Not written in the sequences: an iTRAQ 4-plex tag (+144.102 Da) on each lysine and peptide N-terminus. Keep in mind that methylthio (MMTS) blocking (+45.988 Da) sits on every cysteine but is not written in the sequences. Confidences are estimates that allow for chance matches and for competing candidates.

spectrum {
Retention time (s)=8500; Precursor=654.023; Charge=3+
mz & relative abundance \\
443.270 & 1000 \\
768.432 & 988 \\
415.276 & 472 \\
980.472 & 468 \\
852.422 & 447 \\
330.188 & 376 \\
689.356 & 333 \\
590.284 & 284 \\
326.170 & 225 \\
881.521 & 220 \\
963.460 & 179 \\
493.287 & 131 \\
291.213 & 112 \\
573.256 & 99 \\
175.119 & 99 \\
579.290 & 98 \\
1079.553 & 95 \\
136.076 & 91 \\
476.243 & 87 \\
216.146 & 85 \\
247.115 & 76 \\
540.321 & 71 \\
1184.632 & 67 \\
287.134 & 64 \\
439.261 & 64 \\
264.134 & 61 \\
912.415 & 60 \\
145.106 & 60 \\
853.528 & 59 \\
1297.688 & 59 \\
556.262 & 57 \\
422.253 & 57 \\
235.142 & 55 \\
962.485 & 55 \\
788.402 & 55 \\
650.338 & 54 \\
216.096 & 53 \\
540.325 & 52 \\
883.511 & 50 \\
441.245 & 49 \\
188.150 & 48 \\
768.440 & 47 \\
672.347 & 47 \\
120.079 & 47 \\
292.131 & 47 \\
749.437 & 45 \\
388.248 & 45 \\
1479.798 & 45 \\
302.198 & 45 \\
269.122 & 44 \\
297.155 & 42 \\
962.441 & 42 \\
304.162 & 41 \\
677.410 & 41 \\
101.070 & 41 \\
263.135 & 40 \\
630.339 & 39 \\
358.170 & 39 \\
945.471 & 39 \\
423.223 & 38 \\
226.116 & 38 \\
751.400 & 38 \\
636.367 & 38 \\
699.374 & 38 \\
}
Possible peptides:
* ANLPLDLVQYVNTAER [secure, 99%]
PTMs: only the fixed ones
Elemental formula: C84[13C]3H142N23[15N]O27
Bond coverage: 13 of 15
Annotated peaks: 101.070 (immonium Q) | 136.076 (immonium Y) | 175.119 (y1) | 188.150 (a1) | 216.096 (internal-NT) | 216.146 (b1) | 264.134 (internal-QY-CO) | 287.134 (y2-NH3) | 292.131 (internal-QY) | 302.198 (a2) | 304.162 (y2) | 326.170 (internal-PLD) | 330.188 (b2) | 358.170 (y3-NH3) | 415.276 (a3) | 443.270 (b3) | 476.243 (y4) | 540.325 (b4) | 573.256 (y5-NH3) | 590.284 (y5) | 689.356 (y6) | 751.400 (b6-NH3) | 768.440 (b6) | 852.422 (y7) | 853.528 (a7) | 881.521 (b7) | 962.485 (y8-H2O) | 963.460 (y8-NH3) | 980.472 (y8) | 1079.553 (y9)

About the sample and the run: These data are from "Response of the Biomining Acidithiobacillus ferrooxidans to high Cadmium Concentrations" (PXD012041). The analysed material came from Acidithiobacillus ferrooxidans ATCC 53993. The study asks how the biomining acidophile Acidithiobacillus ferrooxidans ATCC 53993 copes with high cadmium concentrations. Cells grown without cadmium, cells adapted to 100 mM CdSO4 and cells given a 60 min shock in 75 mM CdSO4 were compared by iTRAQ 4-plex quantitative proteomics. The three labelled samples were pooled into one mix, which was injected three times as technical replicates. Sample details: strain: ATCC 53993; material: cells; itraq mix: control (114), adapted to 100 mM CdSO4 (115), 60 min shock in 75 mM CdSO4 (116). Digestion was done with trypsin. Mass spectrometer: TripleTOF 5600.